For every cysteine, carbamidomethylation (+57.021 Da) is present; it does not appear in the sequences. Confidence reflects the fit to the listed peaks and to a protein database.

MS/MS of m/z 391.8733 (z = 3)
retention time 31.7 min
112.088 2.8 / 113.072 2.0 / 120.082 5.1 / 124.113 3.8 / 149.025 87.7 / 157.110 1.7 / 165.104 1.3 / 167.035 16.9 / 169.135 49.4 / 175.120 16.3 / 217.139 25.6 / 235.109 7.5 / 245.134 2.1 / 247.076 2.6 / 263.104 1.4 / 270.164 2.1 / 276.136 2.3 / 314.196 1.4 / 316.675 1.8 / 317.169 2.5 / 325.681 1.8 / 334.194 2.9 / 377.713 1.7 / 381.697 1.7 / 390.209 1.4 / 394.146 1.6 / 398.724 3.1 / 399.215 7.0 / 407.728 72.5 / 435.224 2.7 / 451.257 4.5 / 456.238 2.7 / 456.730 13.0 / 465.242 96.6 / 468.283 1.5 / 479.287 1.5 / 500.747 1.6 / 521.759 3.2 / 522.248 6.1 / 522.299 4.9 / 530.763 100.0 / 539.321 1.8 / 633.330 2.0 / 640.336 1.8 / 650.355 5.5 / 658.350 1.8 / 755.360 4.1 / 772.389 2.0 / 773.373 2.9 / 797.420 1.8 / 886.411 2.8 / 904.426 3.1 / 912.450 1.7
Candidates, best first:
1. LMDFQAHRR [99%]
Elemental formula: C50H80N18O13S; Calculated monoisotopic mass: 1172.5873 Da; Mass error: +9.2 ppm; Backbone bonds with an ion: 7 of 8; Species: Homo sapiens; Observed mass: 1172.598 Da; Residues whose order the peaks leave open: H7-R8
Marked peaks: 112.088 R-NH3 immonium; 120.082 F immonium; 157.110 y1-H2O; 175.120 y1; 217.139 a2; 235.109 internal DF-CO; 245.134 b2; 247.076 internal MD; 263.104 internal DF; 270.164 y4++; 276.136 internal FQ; 314.196 y2-NH3; 325.681 y5-NH3++; 334.194 y5++; 394.146 internal MDF; 399.215 y6-NH3++; 407.728 y6++; 451.257 y3-NH3; 456.238 y7-H2O++; 456.730 y7-NH3++; 465.242 y7++; 468.283 y3; 521.759 y8-H2O++; 522.248 y8-NH3++; 522.299 y4-NH3; 530.763 y8++; 539.321 y4; 650.355 y5-NH3; 797.420 y6-NH3; 912.450 y7-NH3

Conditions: The sample analysed here came from Homo sapiens. Protease: trypsin. Fragmented by HCD.